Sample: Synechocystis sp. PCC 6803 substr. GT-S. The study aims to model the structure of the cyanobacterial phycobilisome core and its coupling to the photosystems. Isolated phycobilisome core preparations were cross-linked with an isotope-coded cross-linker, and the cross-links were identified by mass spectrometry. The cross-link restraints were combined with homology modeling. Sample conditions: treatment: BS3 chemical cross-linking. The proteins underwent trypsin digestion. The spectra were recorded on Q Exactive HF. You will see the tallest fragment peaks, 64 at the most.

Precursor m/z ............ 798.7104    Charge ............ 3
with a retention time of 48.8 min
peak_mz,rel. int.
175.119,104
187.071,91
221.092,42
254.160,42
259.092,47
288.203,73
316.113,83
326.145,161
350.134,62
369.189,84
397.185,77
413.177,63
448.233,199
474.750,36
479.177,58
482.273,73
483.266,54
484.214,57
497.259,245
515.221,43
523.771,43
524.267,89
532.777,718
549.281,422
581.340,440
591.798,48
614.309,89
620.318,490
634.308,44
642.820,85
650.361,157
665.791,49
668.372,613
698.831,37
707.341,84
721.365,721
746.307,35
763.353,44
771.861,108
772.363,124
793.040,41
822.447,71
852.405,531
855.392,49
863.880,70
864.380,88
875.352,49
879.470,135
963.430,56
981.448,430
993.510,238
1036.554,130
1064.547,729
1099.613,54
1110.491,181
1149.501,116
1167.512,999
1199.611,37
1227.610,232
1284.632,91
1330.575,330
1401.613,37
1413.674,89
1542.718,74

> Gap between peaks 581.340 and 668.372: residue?
A residue mass of 87.032, that of serine (S), matches the observed gap of 87.032.

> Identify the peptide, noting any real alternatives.
RPDIVSPGGNAYGEEMTATC(cam)LR, probability 99%

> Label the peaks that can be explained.
175.119 -> y1; 187.071 -> int. GE; 221.092 -> int. YG; 254.160 -> b2; 259.092 -> int. EE; 288.203 -> y2; 316.113 -> int. GEE; 326.145 -> int. PGGN; 350.134 -> int. YGE; 369.189 -> b3; 397.185 -> int. PGGNA; 448.233 -> y3; 479.177 -> int. YGEE; 482.273 -> b4; 497.259 -> b10^2; 523.771 -> b11-H2O^2; 524.267 -> b11-NH3^2; 532.777 -> b11^2; 549.281 -> y4; 581.340 -> b5; 614.309 -> b12^2; 620.318 -> y5; 634.308 -> b13-NH3^2; 642.820 -> b13^2; 650.361 -> b6-H2O; 665.791 -> y11^2; 668.372 -> b6; 698.831 -> b14-NH3^2; 707.341 -> b14^2; 721.365 -> y6; 763.353 -> b15-NH3^2; 771.861 -> b15^2; 772.363 -> b15^2 13C; 793.040 -> p-NH3^3; 822.447 -> b8; 852.405 -> y7; 863.880 -> y16^2; 864.380 -> y16^2 13C; 879.470 -> b9; 963.430 -> y8-H2O; 981.448 -> y8; 993.510 -> b10; 1036.554 -> a11; 1064.547 -> b11; 1110.491 -> y9; 1149.501 -> y10-H2O; 1167.512 -> y10; 1199.611 -> a12; 1227.610 -> b12; 1284.632 -> b13; 1330.575 -> y11; 1401.613 -> y12; 1413.674 -> b14; 1542.718 -> b15